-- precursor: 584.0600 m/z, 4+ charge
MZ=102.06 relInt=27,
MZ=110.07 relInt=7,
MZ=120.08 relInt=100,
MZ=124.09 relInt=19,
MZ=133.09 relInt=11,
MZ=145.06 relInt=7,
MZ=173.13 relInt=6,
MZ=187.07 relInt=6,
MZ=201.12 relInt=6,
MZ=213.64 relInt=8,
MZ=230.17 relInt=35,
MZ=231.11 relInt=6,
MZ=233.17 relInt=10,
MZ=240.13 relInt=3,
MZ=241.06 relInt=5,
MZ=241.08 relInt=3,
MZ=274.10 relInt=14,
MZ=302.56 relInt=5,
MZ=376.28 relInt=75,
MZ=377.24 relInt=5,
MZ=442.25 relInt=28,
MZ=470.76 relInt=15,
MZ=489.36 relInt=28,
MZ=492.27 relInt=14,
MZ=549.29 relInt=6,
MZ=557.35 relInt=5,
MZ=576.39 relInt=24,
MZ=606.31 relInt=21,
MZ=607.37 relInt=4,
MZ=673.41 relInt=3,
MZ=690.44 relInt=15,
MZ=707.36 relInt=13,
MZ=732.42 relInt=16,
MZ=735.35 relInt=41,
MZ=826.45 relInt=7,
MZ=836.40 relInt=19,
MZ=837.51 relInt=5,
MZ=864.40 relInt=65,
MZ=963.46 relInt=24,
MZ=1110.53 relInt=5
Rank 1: (+229.16)-FDGGEEVFLSGEFNSLK(+229.16)
Match confidence: near certain
PTMs: a TMT 6/10/11-plex tag on the N-terminus and a TMT 6/10/11-plex tag on K17
Chemical formula: C101[13C]8H163N21[15N]2O33
Calculated monoisotopic mass: 2332.1993 Da
Precursor error: +5.0 ppm
Backbone bonds with an ion: 13 of 16
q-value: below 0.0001
From protein: 2,4-dienoyl-CoA reductase [(3E)-enoyl-CoA-producing], mitochondrial (Decr1, Q9CQ62)
Protein positions: 299-315
Protein's organism: Mus musculus
Precursor neutral mass: 2332.211 Da
Order not shown by the fragments: L9-E12
Peak assignments: 376.28 is y1, 489.36 is y2, 576.39 is y3, 690.44 is y4, 837.51 is y5, 377.24 is b1, 492.27 is b2, 549.29 is b3, 606.31 is b4, 735.35 is b5, 864.40 is b6, 963.46 is b7, 1110.53 is b8, 673.41 is y4-NH3, 707.36 is a5, 836.40 is a6, 145.06 is int SG, 173.13 is int LS-CO, 187.07 is int GE, 201.12 is int LS, 274.10 is int SGE, 102.06 is immonium E, 120.08 is immonium F, 230.17 is whole tag

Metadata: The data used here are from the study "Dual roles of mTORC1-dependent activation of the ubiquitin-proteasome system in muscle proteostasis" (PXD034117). The sample is from Mus musculus. Sample conditions: material: skeletal muscle. Protein digestion was performed with trypsin. The instrument used was Q Exactive HF.